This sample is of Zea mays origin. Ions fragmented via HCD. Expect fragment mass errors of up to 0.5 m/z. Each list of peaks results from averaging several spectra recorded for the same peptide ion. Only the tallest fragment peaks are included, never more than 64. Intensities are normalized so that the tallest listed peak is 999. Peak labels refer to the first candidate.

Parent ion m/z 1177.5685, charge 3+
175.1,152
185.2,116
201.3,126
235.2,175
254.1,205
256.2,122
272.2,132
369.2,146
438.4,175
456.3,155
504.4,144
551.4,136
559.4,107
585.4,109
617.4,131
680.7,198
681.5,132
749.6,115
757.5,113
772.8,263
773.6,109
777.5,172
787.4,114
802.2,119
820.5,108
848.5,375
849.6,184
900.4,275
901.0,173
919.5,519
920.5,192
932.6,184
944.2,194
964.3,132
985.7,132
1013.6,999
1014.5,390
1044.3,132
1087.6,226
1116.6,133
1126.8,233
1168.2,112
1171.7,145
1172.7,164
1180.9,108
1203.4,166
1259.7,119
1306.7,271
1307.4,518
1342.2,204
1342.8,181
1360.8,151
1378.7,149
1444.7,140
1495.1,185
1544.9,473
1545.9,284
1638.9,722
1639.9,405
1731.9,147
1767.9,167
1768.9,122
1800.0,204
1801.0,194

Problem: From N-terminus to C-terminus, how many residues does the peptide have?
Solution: It contains 34 residues.

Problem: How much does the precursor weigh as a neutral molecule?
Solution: 3529.684 Da, obtained as 3 × (m/z − 1.00728).

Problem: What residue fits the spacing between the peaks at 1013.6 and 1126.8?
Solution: Observed 113.2, residue mass 113.1, matched to leucine or isoleucine (L/I).

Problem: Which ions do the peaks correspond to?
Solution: 175.1 = y1, 185.2 = b2, 272.2 = b3, 369.2 = b4, 438.4 = b5-H2O, 456.3 = b5, 757.5 = b17-H2O++, 777.5 = b8, 787.4 = y21+++, 820.5 = a9 or y22+++, 848.5 = b9, 849.6 = b9 M+1, 919.5 = b10, 920.5 = b10 M+1, 944.2 = y16++, 1013.6 = y7, 1014.5 = y7 M+1, 1044.3 = y18++, 1087.6 = y31+++, 1116.6 = y32+++, 1126.8 = y8, 1172.7 = b13, 1203.4 = b26++, 1259.7 = b14 or b27++, 1306.7 = y24++, 1342.2 = y25++, 1360.8 = y10, 1444.7 = b16, 1495.1 = y28++, 1544.9 = y12, 1545.9 = y12 M+1, 1731.9 = b19, 1800.0 = y15, 1801.0 = y15 M+1

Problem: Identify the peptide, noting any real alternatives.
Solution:
1. (ac)-AASPSSPHAAPGVSGQSLSPSAPSPHLPNYFMWR (99%)